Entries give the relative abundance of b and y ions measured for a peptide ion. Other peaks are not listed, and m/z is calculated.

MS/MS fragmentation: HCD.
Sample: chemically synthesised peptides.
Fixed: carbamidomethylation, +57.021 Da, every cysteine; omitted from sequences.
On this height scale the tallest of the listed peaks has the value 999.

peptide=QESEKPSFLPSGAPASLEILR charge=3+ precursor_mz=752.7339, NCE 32
(175.119) 82 y1
(258.108) 52 b2
(288.203) 18 y2
(401.287) 47 y3
(449.771) 300 y8++
(467.219) 18 b8++
(474.183) 19 b4
(523.761) 15 b9++
(530.330) 62 y4
(602.278) 23 b5
(605.843) 187 y12++
(643.414) 45 y5
(699.331) 14 b6
(730.446) 206 y6
(801.483) 126 y7
(898.536) 999 y8
(933.431) 61 b8
(969.573) 62 y9
(1026.594) 186 y10
(1046.515) 111 b9
(1113.626) 185 y11
(1210.679) 392 y12
(1358.659) 20 b13

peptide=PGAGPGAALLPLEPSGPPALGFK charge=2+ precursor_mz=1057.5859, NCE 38
(147.113) 148 y1
(155.081) 288 b2
(226.119) 400 b3
(283.140) 306 b4
(294.181) 153 y2
(351.203) 334 y3
(380.193) 195 b5
(437.214) 143 b6
(464.287) 275 y4
(508.251) 427 b7
(535.324) 154 y5
(579.289) 434 b8
(632.377) 250 y6
(692.373) 473 b9
(729.429) 964 y7
(786.451) 398 y8
(805.457) 260 b10
(873.483) 146 y9
(970.536) 999 y10
(1099.578) 84 y11
(1144.636) 102 b13
(1309.715) 671 y13
(1422.799) 126 y14

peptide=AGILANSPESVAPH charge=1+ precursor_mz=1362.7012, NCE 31
(156.077) 440 y1
(242.150) 149 b3
(253.130) 897 y2
(324.167) 440 y3
(355.234) 118 b4
(426.271) 203 b5
(510.267) 358 y5
(540.314) 168 b6
(627.346) 477 b7
(736.362) 999 y7
(823.394) 409 y8
(937.437) 231 y9
(940.473) 169 b10
(1008.474) 186 y10
(1039.542) 225 b11
(1110.579) 331 b12
(1121.559) 119 y11

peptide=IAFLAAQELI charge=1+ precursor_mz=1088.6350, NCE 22
(245.186) 11 y2
(332.197) 111 b3
(374.229) 30 y3
(445.281) 85 b4
(502.287) 116 y4
(516.318) 262 b5
(573.324) 64 y5
(587.355) 286 b6
(644.361) 77 y6
(715.414) 336 b7
(757.445) 58 y7
(844.456) 999 b8
(904.514) 46 y8
(957.540) 552 b9

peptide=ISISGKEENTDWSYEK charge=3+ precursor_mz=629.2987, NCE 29
(147.113) 116 y1
(201.123) 436 b2
(276.155) 87 y2
(401.239) 13 b4
(439.219) 79 y3
(526.251) 169 y4
(712.330) 266 y5
(714.818) 84 y11++
(743.328) 255 y12++
(786.844) 902 y13++
(827.357) 120 y6
(843.386) 660 y14++
(886.902) 999 y15++
(928.405) 79 y7
(1042.448) 95 y8
(1171.490) 91 y9
(1300.533) 180 y10
(1572.681) 14 y13

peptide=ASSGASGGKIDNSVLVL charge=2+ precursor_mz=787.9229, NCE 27
(132.102) 51 y1
(159.076) 89 b2
(231.170) 749 y2
(246.108) 13 b3
(303.130) 150 b4
(344.254) 121 y3
(374.167) 255 b5
(443.323) 9 y4
(461.199) 134 b6
(466.228) 19 b11++
(518.221) 44 b7
(523.249) 120 b12++
(566.765) 999 b13++
(575.242) 37 b8
(616.299) 722 b14++
(672.841) 455 b15++
(703.337) 122 b9
(708.888) 20 y15++
(722.376) 100 b16++
(816.421) 161 b10
(931.448) 107 b11
(1045.491) 95 b12
(1057.625) 23 y10
(1132.523) 320 b13
(1201.679) 82 y12
(1231.591) 722 b14
(1272.716) 14 y13
(1344.675) 415 b15
(1443.744) 15 b16

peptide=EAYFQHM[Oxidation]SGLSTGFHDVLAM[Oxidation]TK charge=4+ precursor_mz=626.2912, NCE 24
(147.113) 55 y1
(201.087) 170 b2
(364.150) 39 b3
(395.196) 34 y3
(441.552) 49 y12+++
(465.739) 75 y8++
(466.233) 63 y4
(567.784) 146 y10++
(576.276) 277 y16+++
(579.317) 89 y5
(618.308) 269 y11++
(621.962) 352 y17+++
(661.824) 815 y12++
(664.649) 317 y18+++
(713.671) 999 y19+++
(718.366) 218 y13++
(746.877) 171 y14++
(768.026) 526 y20+++
(790.393) 97 y15++
(791.705) 79 y21+++
(793.412) 82 y7
(932.440) 75 y17++

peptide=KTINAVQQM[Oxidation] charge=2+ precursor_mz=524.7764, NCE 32
(166.053) 999 y1
(229.142) 7 b4++
(230.150) 55 b2
(264.661) 10 b5++
(294.112) 340 y2
(314.195) 35 b6++
(343.234) 91 b3
(378.224) 23 b7++
(422.170) 112 y3
(442.253) 13 b8++
(457.277) 71 b4
(521.239) 45 y4
(528.314) 372 b5
(627.382) 496 b6
(706.319) 11 y6
(755.441) 253 b7
(883.500) 108 b8

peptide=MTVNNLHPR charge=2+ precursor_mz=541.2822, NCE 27
(175.119) 91 y1
(233.095) 381 b2
(272.172) 999 y2
(332.164) 24 b3
(375.704) 130 y6++
(409.231) 476 y3
(425.238) 546 y7++
(446.207) 45 b4
(475.762) 398 y8++
(522.315) 184 y4
(560.250) 55 b5
(636.358) 228 y5
(673.334) 103 b6
(750.401) 738 y6
(810.393) 334 b7
(849.469) 556 y7
(907.445) 15 b8
(950.517) 228 y8